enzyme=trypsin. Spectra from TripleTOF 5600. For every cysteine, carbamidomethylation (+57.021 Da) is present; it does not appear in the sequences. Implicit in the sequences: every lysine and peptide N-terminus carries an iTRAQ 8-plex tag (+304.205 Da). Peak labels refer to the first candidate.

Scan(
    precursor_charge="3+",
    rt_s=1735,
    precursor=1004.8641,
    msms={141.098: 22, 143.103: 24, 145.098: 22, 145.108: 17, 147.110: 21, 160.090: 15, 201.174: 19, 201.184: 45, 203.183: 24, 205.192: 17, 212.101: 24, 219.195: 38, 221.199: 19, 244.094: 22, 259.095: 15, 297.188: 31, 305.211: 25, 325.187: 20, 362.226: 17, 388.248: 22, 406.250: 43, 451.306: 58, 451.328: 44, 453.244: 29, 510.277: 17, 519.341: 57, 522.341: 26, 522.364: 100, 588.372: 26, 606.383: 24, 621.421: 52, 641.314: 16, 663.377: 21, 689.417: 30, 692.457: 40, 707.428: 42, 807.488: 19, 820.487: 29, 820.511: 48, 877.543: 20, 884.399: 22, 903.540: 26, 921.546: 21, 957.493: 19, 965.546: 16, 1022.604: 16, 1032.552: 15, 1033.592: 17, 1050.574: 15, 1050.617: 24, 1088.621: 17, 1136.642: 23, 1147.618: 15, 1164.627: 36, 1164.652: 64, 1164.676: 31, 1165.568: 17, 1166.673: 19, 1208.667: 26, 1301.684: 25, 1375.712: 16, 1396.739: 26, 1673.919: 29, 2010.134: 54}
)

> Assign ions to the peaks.
cleaved tag 305.211
internal PGGL 325.187
internal PGGLQ 453.244
b2 519.341
y2 522.364
b3-H2O 588.372
b3 606.383
y3 621.421
b4-H2O 689.417
y4 692.457
b4 707.428
y5 807.488
b5 820.511
b6-H2O 903.540
b6 921.546
y7 965.546
a7 1022.604
b7 1050.617
a8 1136.642
b8-NH3 1147.618
b8 1164.652
b10-NH3 1301.684
b11 1375.712
b14 1673.919

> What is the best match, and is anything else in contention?
TLSTLTENPGGLQGMNESADAVAK
ID confidence: 99%

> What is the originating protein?
Saccharopine dehydrogenase NADP binding domain-containing protein (Ahy_A04g017594, A0A445DBJ9), residues 259 to 282.

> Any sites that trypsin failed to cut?
Missed sites: 0.

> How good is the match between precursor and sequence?
Against the calculated m/z of 1004.8638, the error is +0.3 ppm.

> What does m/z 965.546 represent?
The signal at m/z 965.546 is annotated y7: the last 7 residues (SADAVAK), charge 1+.